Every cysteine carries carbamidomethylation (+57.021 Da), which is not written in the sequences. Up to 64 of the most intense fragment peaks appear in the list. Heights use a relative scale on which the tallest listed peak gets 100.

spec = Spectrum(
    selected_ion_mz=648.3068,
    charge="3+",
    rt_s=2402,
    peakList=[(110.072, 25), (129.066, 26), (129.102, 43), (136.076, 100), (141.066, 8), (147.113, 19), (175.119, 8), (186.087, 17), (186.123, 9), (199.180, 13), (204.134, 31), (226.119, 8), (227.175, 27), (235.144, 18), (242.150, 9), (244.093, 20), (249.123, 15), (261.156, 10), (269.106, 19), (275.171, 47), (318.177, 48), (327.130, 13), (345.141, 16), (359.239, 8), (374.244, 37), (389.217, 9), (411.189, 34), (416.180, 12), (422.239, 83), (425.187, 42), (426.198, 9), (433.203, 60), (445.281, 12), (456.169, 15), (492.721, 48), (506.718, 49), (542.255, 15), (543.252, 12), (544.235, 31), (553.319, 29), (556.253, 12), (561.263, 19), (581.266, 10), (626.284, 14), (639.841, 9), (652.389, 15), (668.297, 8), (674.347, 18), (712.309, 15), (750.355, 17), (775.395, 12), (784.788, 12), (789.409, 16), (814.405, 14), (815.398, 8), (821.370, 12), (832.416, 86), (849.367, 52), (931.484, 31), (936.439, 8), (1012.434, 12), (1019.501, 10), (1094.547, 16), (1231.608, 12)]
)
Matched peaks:
| m/z | ion |
|---|---|
| 147.113 | y1 +K |
| 261.156 | y2 +N |
| 318.177 | y3 +G |
| 433.203 | y4 +N[Deamidated] |
| 561.263 | y5 +Q |
| 674.347 | y6 +L |
| 775.395 | y7 +T |
| 832.416 | y8 +G |
| 931.484 | y9 +V |
| 1094.547 | y10 +Y |
| 1231.608 | y11 +H |
| 750.355 | y13++ +HM |
| 936.439 | y17++ |
| 129.066 | b2 +AG |
| 244.093 | b3 +D |
| 345.141 | b4 +T |
| 581.266 | b6 +VH |
| 712.309 | b7 +M |
| 849.367 | b8 +H |
| 425.187 | b8++ |
| 1012.434 | b9 +Y |
| 506.718 | b9++ |
| 556.253 | b10++ +V |
| 129.102 | y1-H2O |
| 416.180 | y4-NH3 |
| 544.235 | y5-NH3 |
| 814.405 | y8-H2O |
| 327.130 | b4-H2O |
| 426.198 | b5-H2O |
| 626.284 | b12-H2O++ |
| 821.370 | a8 |
| 242.150 | internal-LQ |
| 269.106 | internal-HM |
| 110.072 | imm H |
| 136.076 | imm Y |
Peptide matches:
1) AGDTVHMHYVGTLQN[Deamidated]GNK [0.99]
Formula: C82H127N25O28S
Calculated mass: 1941.9003 Da
Intensity explained: 61%
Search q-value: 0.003
Protein: peptidylprolyl isomerase (A0A0F7SY40)

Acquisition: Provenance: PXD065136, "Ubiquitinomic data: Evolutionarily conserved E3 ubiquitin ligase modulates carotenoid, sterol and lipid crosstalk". The sample analysed here came from Phaffia rhodozyma. Recorded for this sample: strain: CBS 6938; genotype: wild type; material: cells; time: 12 h culture; extract: K-ε-GG ubiquitin remnant peptide enrichment. Cleaved with trypsin. The spectra come from Q Exactive HF-X, and fragmentation was by HCD.